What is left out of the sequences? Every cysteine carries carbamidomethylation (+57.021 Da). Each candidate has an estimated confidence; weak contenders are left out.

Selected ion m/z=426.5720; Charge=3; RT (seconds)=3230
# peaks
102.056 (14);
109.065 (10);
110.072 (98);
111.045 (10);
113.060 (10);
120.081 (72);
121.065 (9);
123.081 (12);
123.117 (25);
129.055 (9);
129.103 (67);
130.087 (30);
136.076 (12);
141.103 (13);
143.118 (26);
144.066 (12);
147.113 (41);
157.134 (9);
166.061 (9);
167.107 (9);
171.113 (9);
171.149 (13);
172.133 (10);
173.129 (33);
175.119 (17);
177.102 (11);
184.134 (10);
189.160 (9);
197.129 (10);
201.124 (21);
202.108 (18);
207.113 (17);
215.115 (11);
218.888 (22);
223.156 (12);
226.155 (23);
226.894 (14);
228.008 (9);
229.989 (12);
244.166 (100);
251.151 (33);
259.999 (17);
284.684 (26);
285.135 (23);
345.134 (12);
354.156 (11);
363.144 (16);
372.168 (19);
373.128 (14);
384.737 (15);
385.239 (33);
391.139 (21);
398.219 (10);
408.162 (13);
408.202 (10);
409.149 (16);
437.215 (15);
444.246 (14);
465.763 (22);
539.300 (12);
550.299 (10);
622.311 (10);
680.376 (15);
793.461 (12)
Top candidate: LSFHLHVAEPK, probability 0.99
Modified residues: none
Chemical formula: C60H92N16O15
Monoisotopic mass: 1276.6928 Da
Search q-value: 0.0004
Species: Homo sapiens
Measured neutral mass: 1276.694 Da
Residues the ladder does not order: L1-S2, H6-V7, A8-E9
Matched peaks:
y(1) +K	147.11
y(2) +P	244.17
y(4) +AE	444.25
y(6) +HV	680.38
y(7) +L	793.46
y(8)++ +H	465.76
y(9)++ +F	539.30
b(2) +LS	201.12
y(1)-H2O	129.10
y(1)-NH3	130.09
y(2)-H2O	226.16
a(2)	173.13
internal SFH-H2O	354.16
internal SFH	372.17
internal FHL	398.22
internal HVAE	437.22
imm E	102.06
imm H	110.07
imm F	120.08

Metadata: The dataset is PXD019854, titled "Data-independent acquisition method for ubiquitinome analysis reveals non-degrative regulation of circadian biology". organism=Homo sapiens. The proteins were cleaved with trypsin. Instrument: Q Exactive (fragmentation by HCD).